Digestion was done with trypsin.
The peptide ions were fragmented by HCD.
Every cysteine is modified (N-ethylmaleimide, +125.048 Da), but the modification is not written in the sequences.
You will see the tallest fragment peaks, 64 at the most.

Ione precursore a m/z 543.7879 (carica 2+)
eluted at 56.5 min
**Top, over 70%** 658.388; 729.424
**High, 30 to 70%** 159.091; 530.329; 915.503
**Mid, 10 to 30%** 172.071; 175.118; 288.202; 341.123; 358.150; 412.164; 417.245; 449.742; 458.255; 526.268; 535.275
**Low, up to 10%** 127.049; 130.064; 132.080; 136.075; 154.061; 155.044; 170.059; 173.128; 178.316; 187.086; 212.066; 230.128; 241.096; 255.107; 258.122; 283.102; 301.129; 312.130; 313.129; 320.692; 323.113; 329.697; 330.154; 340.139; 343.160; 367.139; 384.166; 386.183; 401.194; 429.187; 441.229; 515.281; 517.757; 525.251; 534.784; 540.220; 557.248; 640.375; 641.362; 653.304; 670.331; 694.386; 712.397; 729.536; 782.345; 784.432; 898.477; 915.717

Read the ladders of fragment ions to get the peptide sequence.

Precursor at m/z 543.7879 and 2+, hence neutral mass 1085.561 Da.

y ladder as read from the C-terminus, with water plus a proton (19.018) as the base:
y1 175.118: +156.100 = R
y2 288.202: +113.084 = L/I
y3 417.245: +129.043 = E
y4 530.329: +113.084 = L/I
y5 658.388: +128.059 = Q
y6 729.424: +71.036 = A
y7 915.503: +186.079 = W
The last y ion falls 171.07 short of MH+, which corresponds to a gap that may be G + N (this step gives no order)

The b series is read from the N-terminus and starts from a proton (1.007):
b2 172.071: +171.064 = a gap that may be G + N (this step gives no order)
b3 358.150: +186.079 = W
b4 429.187: +71.037 = A
b5 557.248: +128.061 = Q
b6 670.331: +113.083 = L/I
Gap between the last b ion and the whole peptide (MH+, less water): 398.23 = an unassigned stretch

That gives <171.064>WAQLELR; these steps do not settle the rest. L is written for L/I.

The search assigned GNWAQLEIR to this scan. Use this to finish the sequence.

GN accounts for the 171.064 gap (calc. 171.064).
Peptide mass: 1085.562 Da (calculated).

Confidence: confident
Fragment ions:
175.118,y1
288.202,y2
417.245,y3
530.329,y4
658.388,y5
329.697,y5(2+)
729.424,y6
915.503,y7
458.255,y7(2+)
515.281,y8(2+)
172.071,b2
358.150,b3
429.187,b4
557.248,b5
670.331,b6
640.375,y5-18
641.362,y5-17
320.692,y5-18(2+)
712.397,y6-17
898.477,y7-17
449.742,y7-17(2+)
154.061,b2-18
155.044,b2-17
340.139,b3-18
341.123,b3-17
412.164,b4-17
540.220,b5-17
653.304,b6-17
782.345,b7-17
330.154,a3
401.194,a4
534.784,prec-18(2+)
535.275,prec-17(2+)
230.128,int(WA-28)
258.122,int(WA)
301.129,int(NW)
386.183,int(WAQ)
159.091,imm. W